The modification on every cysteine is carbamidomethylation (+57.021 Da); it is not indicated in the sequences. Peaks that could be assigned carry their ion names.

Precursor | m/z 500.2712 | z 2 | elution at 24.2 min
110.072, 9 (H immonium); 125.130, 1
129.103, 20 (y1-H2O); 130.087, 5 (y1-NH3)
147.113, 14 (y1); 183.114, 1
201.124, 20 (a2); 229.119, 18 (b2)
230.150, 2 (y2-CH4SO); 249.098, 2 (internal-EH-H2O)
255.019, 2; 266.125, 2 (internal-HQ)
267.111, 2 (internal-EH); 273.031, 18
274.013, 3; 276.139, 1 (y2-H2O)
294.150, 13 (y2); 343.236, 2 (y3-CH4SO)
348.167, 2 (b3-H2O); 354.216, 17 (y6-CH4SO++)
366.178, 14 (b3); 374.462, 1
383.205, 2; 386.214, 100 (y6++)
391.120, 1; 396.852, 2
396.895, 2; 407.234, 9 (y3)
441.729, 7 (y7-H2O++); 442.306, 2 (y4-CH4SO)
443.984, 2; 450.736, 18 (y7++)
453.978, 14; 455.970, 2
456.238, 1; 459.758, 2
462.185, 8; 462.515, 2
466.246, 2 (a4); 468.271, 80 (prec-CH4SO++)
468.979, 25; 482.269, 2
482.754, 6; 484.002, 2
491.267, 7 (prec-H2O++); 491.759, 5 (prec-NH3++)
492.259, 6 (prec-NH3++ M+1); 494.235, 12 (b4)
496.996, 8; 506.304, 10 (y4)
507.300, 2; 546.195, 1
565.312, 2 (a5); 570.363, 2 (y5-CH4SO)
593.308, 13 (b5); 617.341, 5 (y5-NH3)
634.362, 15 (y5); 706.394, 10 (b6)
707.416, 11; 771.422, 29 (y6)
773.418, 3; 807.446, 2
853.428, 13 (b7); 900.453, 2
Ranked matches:
#1 VEHQVLM[Oxidation]K - 99%
Modifications: oxidation on M7
Cleavages seen: 7 of 7
Taxon: Homo sapiens
Measured neutral mass: 998.528 Da
Order taken from the database: none

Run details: Biological source: Homo sapiens. Fragmentation used: HCD.